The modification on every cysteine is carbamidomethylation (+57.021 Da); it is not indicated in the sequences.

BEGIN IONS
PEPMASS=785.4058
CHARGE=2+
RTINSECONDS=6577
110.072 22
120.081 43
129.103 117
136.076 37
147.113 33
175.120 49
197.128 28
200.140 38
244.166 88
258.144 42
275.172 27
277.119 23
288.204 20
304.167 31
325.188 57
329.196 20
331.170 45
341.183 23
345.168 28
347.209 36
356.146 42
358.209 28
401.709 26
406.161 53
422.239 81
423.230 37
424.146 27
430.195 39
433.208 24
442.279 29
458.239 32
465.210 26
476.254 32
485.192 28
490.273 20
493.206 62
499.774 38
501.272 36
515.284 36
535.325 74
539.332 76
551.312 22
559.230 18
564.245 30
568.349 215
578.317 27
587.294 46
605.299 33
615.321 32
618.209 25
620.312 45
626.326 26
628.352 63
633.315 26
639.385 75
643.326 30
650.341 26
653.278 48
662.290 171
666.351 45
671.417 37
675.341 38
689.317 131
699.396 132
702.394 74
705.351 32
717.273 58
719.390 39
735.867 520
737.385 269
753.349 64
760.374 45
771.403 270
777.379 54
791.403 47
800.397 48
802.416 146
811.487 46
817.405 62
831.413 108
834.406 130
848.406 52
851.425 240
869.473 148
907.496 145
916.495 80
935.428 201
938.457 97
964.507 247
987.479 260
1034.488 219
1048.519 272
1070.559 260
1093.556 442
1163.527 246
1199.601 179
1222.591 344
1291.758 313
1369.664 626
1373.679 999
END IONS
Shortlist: {"VPPLDISSCSPELR": "strong"}
Formula: C67H112N18O23S
Error: +6.5 ppm
Share of listed intensity explained: 23%
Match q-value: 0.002
Observed mass: 1568.797 Da
Order taken from the database: P3-L4, S8-E12
Ions assigned:
m/z 1373.679: y12+
m/z 735.867: y13++
m/z 1048.519: y9+
m/z 1163.527: y10+
m/z 935.428: y8+
m/z 848.406: y7+
m/z 175.120: y1+
m/z 197.128: b2+
m/z 288.204: y2+
Likely interfering peptide: AKFEELNSDLFQK/2 at m/z 784.90, with y1+ 147.113, b2+ 200.140, y2+ 275.172, b3+ 347.209, y3+ 422.239, b4+ 476.254, y4+ 535.325, b5+ 605.299, y6+ 737.385, y7+ 851.425, y8+ 964.507, b9+ 1034.488, y9+ 1093.556, y10+ 1222.591, y11+ 1369.664

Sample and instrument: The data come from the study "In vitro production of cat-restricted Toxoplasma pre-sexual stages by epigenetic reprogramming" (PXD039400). The study covers Homo sapiens and Toxoplasma gondii RH. Sample details: strain: RH AP2XII-1 mAID / AP2XI-2 mAID; material: infected human foreskin fibroblast cells; genotype: AP2XII-1 and AP2XI-2 conditional double knockdown (auxin-inducible degron); treatment: indole-3-acetic acid (AP2 depletion); time: 48 h; medium: DMEM with 10% fetal bovine serum. For digestion, trypsin was used. Measured on Q Exactive HF.